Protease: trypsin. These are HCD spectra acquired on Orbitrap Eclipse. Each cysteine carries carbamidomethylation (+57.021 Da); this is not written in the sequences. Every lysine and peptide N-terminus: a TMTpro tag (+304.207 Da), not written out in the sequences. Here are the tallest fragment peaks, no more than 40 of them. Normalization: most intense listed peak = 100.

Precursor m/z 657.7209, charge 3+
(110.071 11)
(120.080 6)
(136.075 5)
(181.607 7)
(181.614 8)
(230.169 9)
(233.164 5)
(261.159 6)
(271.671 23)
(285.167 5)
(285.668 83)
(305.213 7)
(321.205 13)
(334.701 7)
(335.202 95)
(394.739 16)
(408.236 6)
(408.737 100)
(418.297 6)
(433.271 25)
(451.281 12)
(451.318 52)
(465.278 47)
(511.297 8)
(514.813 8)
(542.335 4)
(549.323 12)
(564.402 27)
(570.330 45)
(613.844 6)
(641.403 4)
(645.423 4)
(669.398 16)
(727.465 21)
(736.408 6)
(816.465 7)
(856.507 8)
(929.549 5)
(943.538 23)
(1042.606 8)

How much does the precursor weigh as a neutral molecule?
The m/z less the proton mass (1.00728), all multiplied by 3, is 1970.141 Da.

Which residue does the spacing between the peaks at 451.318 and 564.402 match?
Observed difference: 113.084. Matching residue: leucine or isoleucine (L/I). Residue mass: 113.084.

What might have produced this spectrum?
QHVFLVSEYLK (prob. 99%)

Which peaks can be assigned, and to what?
451.318	y1
564.402	y2
727.465	y3
856.507	y4
943.538	y5
1042.606	y6
433.271	b1
570.330	b2
285.668	b2++
669.398	b3
335.202	b3++
816.465	b4
408.737	b4++
929.549	b5
465.278	b5++
514.813	b6++
549.323	b7-H2O++
613.844	b8-H2O++
542.335	a2
641.403	a3
233.164	internal-FL-CO
261.159	internal-FL
110.071	H immonium
120.080	F immonium
136.075	Y immonium
305.213	whole tag

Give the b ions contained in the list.
b1, b2, b3, b4, b5 and b6.

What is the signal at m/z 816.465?
The ion observed at m/z 816.465 is b4. It represents the first 4 residues (QHVF), charge 1+.